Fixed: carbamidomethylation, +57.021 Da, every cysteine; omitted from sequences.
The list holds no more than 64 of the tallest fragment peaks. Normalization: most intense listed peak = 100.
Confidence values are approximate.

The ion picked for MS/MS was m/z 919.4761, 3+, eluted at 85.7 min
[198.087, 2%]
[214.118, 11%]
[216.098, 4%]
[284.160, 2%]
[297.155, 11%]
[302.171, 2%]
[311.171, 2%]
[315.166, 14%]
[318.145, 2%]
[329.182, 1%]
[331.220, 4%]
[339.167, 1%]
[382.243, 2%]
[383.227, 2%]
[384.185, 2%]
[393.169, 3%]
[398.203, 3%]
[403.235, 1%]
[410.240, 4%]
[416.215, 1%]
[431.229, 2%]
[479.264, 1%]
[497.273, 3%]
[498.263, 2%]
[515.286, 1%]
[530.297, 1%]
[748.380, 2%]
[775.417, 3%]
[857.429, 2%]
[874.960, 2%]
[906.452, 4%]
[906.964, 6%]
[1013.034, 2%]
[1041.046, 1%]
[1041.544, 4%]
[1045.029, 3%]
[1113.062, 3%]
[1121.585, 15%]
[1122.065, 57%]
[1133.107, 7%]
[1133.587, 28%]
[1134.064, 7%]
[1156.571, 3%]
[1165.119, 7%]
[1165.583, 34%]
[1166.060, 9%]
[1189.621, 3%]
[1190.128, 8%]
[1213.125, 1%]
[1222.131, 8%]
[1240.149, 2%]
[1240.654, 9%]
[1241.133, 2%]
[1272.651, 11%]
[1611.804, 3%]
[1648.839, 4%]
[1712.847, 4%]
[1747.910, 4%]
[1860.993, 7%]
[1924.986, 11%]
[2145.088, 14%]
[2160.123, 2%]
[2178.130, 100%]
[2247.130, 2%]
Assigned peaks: 331.220 = y2 +RR; 775.417 = y6; 1611.804 = y14; 1712.847 = y15 +T; 906.452 = y16^2+ +V; 1924.986 = y17 +I; 2145.088 = y19 +GY; 1121.585 = y20^2+ +P; 214.118 = b2 +VN; 315.166 = b3 +T; 515.286 = b5 +LS; 1648.839 = y15-CH4SO; 1747.910 = y16-CH4SO; 1860.993 = y17-CH4SO; 2178.130 = y20-CH4SO; 1113.062 = y20-NH3^2+; 1156.571 = y21-NH3^2+; 1213.125 = y22-NH3^2+; 297.155 = b3-H2O; 410.240 = b4-H2O; 497.273 = b5-H2O; 498.263 = b5-NH3; 284.160 = internal-TLS-H2O; 302.171 = internal-TLS; 311.171 = internal-NTL-H2O; 318.145 = internal-PGY; 329.182 = internal-NTL; 416.215 = internal-NTLS; 431.229 = internal-PGYI; 530.297 = internal-PGYIV
Assignment: VNTLSPGYIVTAM(ox)TAGLFEAFPERR (confidence 90%)
PTMs: oxidation on M13 | Molecular formula: C124H194N32O37S | Calculated monoisotopic mass: 2755.4003 Da | Error: +2.2 ppm | Matched intensity: 51% | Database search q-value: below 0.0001 | Protein's organism: Sordaria macrospora | Observed mass: 2755.406 Da | Stretches of unproven order: V1-N2, L4-S5, G7-Y8, A12-E19, A20-E23

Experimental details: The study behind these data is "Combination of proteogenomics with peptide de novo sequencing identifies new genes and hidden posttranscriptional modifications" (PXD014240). Source organism: Sordaria macrospora. Digested with trypsin.